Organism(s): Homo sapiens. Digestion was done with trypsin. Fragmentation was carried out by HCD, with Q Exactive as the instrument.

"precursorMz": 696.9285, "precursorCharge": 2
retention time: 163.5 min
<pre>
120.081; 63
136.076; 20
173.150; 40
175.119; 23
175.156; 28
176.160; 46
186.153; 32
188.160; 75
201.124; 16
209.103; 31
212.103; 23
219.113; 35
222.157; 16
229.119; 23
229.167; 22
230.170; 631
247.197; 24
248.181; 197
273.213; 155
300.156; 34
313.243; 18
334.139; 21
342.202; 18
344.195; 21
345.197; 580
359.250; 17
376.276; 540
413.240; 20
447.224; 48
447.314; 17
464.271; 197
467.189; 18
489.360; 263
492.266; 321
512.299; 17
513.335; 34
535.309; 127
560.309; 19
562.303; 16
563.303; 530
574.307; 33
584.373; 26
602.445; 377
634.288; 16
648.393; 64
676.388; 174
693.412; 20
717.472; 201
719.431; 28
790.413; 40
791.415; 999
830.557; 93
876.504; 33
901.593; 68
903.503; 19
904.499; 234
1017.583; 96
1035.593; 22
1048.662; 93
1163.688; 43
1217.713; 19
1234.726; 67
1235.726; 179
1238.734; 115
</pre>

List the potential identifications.
(tmt)-DFAIDIIK(tmt)
Chance of being right: 0.99
Could also be: none

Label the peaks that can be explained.
| m/z | ion |
|---|---|
| 376.28 | y1 |
| 489.36 | y2 |
| 602.45 | y3 |
| 717.47 | y4 |
| 830.56 | y5 |
| 901.59 | y6 |
| 1048.66 | y7 |
| 345.20 | b1 |
| 492.27 | b2 |
| 563.30 | b3 |
| 676.39 | b4 |
| 791.42 | b5 |
| 904.50 | b6 |
| 1017.58 | b7 |
| 359.25 | y1-17 |
| 464.27 | a2 |
| 535.31 | a3 |
| 648.39 | a4 |
| 876.50 | a6 |
| 201.12 | internal ID-28 |
| 219.11 | internal FA |
| 229.12 | internal ID |
| 300.16 | internal AID |
| 342.20 | internal IDI |
| 413.24 | internal AIDI |
| 447.22 | internal FAID |
| 120.08 | Imm-F |
| 230.17 | whole tag |

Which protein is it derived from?
Inorganic pyrophosphatase (PPA1, Q15181), residues 214 to 221.

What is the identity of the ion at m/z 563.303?
m/z 563.303 is assigned as b3, that is, the first 3 residues (DFA), charge 1+.